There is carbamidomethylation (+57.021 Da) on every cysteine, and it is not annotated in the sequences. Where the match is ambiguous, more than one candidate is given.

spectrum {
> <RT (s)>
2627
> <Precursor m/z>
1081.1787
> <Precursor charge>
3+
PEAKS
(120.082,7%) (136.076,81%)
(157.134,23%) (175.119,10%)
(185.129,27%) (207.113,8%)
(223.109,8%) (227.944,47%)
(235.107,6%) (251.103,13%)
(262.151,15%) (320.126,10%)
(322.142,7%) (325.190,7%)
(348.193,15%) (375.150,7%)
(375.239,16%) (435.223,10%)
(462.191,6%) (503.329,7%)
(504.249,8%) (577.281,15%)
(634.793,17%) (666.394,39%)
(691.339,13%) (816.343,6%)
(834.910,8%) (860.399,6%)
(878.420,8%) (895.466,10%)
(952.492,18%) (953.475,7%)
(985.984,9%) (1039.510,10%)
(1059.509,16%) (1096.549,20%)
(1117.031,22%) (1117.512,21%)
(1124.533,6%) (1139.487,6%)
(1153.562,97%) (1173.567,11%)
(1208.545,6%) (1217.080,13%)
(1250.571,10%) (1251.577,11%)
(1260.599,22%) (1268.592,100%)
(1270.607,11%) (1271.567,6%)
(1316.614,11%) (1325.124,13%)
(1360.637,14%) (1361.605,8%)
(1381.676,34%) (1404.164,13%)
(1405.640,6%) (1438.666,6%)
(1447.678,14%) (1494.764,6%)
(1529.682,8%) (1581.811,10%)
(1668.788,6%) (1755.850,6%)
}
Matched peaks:
| m/z | ion |
|---|---|
| 175.12 | y1 |
| 262.15 | y2 |
| 375.24 | y3 |
| 503.33 | y4 |
| 666.39 | y5 |
| 895.47 | y8 |
| 952.49 | y9 |
| 1039.51 | y10 |
| 1096.55 | y11 |
| 1153.56 | y12 |
| 577.28 | y12²⁺ |
| 1268.59 | y13 |
| 634.79 | y13²⁺ |
| 1381.68 | y14 |
| 691.34 | y14²⁺ |
| 1494.76 | y15 |
| 1581.81 | y16 |
| 834.91 | y17²⁺ |
| 1755.85 | y18 |
| 878.42 | y18²⁺ |
| 985.98 | y20²⁺ |
| 1059.51 | y21²⁺ |
| 1117.03 | y22²⁺ |
| 1173.57 | y23²⁺ |
| 1217.08 | y24²⁺ |
| 1260.60 | y25²⁺ |
| 1325.12 | y26²⁺ |
| 1360.64 | y27²⁺ |
| 1404.16 | y28²⁺ |
| 1447.68 | y29²⁺ |
| 185.13 | b2 |
| 348.19 | b3 |
| 435.22 | b4 |
| 1124.53 | b11 |
| 1271.57 | b12 |
| 325.19 | y5-NH3²⁺ |
| 1250.57 | y13-H2O |
| 1251.58 | y13-NH3 |
| 1208.55 | y24-NH3²⁺ |
| 1316.61 | y26-NH3²⁺ |
| 1438.67 | y29-H2O²⁺ |
| 504.25 | b5-H2O |
| 157.13 | a2 |
| 207.11 | internal AY-CO |
| 223.11 | internal YS-CO |
| 235.11 | internal AY |
| 251.10 | internal YS |
| 322.14 | internal AYS |
| 375.15 | internal SSAE |
| 120.08 | imm. F |
| 136.08 | imm. Y |
Suggested sequence: LAYSSAESSLDFSQSSSLLN[Deamidated]GGSGGGDYKLSR, probability 0.99
Modified residues: deamidation on N20 | Error: +2.6 ppm | Matched intensity: 86% | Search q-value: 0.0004 | Measured neutral mass: 3240.514 Da | Order not fixed by the main ion series: L1-A2, S13-Q14, G25-D27

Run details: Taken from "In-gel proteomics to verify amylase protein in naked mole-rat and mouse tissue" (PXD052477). Species listed for the study: Mus musculus and Heterocephalus glaber. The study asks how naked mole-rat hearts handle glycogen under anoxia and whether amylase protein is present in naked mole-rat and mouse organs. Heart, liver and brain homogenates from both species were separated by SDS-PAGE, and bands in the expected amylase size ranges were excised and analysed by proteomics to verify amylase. The enzyme used for digestion was trypsin. How were the spectra acquired? On Orbitrap Exploris 480, using HCD.